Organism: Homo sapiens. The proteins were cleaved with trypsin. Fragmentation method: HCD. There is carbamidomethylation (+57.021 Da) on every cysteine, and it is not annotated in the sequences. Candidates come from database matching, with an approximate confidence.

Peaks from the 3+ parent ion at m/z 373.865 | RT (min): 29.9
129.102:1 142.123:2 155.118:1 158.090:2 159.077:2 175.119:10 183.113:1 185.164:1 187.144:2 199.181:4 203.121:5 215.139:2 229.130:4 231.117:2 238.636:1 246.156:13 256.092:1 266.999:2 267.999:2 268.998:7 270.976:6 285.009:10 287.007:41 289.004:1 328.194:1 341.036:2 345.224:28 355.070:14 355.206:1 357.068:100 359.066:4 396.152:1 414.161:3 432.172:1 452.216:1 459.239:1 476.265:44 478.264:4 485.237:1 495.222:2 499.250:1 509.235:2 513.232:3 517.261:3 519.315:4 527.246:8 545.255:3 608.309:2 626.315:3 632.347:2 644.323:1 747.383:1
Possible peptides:
1) ITGTDGVMVAR (confidence 0.99)
Mods: none; Intensity explained: 35%; Cleavages seen: 7 of 10; Protein: tRNA-dihydrouridine(20a/20b) synthase [NAD(P)+]-like (DUS4L, O95620); Neutral mass: 1118.573 Da; Order not fixed by the main ion series: I1-T2, G3-T4, D5-G6
Ions assigned:
158.090,y1-NH3
175.119,y1
187.144,a2
215.139,b2
229.130,y2-NH3
238.636,y4++
246.156,y2
328.194,y3-NH3
345.224,y3
459.239,y4-NH3
476.265,y4
517.261,a6
527.246,b6-H2O
545.255,b6
626.315,b7-H2O
644.323,b7
747.383,y7